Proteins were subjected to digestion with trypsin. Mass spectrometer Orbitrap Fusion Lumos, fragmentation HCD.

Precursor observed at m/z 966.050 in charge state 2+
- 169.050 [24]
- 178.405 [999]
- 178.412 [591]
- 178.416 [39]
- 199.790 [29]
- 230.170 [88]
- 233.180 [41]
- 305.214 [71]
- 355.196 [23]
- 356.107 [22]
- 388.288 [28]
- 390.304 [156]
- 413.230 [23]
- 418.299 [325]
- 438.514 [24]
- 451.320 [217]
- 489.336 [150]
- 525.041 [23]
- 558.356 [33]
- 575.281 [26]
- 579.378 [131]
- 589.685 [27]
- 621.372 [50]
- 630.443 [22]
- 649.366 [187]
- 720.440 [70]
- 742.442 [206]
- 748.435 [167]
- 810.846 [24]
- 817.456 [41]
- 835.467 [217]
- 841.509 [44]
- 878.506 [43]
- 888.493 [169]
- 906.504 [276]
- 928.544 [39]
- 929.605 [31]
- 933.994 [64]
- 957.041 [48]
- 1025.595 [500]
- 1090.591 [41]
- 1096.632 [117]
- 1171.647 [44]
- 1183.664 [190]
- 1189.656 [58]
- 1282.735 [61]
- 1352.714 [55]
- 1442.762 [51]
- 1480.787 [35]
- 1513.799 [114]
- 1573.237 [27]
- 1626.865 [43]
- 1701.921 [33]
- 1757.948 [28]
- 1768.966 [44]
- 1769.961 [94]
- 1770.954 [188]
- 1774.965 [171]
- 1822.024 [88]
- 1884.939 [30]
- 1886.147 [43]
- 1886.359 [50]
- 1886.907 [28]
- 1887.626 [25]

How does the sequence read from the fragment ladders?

The precursor has m/z 966.050 and charge 2+, which gives a neutral mass of 1930.085 Da.

The y-ion series, read from the C-terminus, with a start of 19.018 (water plus a proton):
y1 451.320: +432.302 = K(+304.21)
y2 579.378: +128.058 = Q
y3 742.442: +163.064 = Y
y4 841.509: +99.067 = V
y5 928.544: +87.035 = S
y6 1025.595: +97.051 = P
y7 1096.632: +71.037 = A
y8 1183.664: +87.032 = S
y9 1282.735: +99.071 = V
y10 1442.762: +160.027 = C(+57.02)
y11 1513.799: +71.037 = A
Final y -> MH+: 417.29 = L/I with the terminal +304.21

Start at 1.007 (a proton) and follow the b series from the N-terminus:
b1 418.299: +417.292 = L/I with the terminal +304.21
b2 489.336: +71.037 = A
b3 649.366: +160.030 = C(+57.02)
b4 748.435: +99.069 = V
b5 835.467: +87.032 = S
b6 906.504: +71.037 = A
b8 1090.591: +184.087 = a gap that fits P + S (order open)
b9 1189.656: +99.065 = V
b10 1352.714: +163.058 = Y
b11 1480.787: +128.073 = Q
Subtract the last b ion from the whole peptide (MH+, less water): 432.30 = K(+304.21)

Calculated mass 1930.084 Da; matched peptide (+304.21)-IAC(+57.02)VSAPSVYQK(+304.21). The steps do not tell L from I, so the letters chosen there are not shown by the ladders.

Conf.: high, 99%
Fragment annotation: 305.214: intact tag, 355.196: internal VSAP, 390.304: a1, 418.299: b1, 451.320: y1, 489.336: b2, 575.281: internal PSVYQ, 579.378: y2, 621.372: a3, 649.366: b3, 720.440: a4, 742.442: y3, 748.435: b4, 817.456: b5-18, 835.467: b5, 841.509: y4, 878.506: a6, 888.493: b6-18, 906.504: b6, 928.544: y5, 957.041: precursor-18^2, 1025.595: y6, 1090.591: b8, 1096.632: y7, 1171.647: b9-18, 1183.664: y8, 1189.656: b9, 1282.735: y9, 1352.714: b10, 1442.762: y10, 1480.787: b11, 1513.799: y11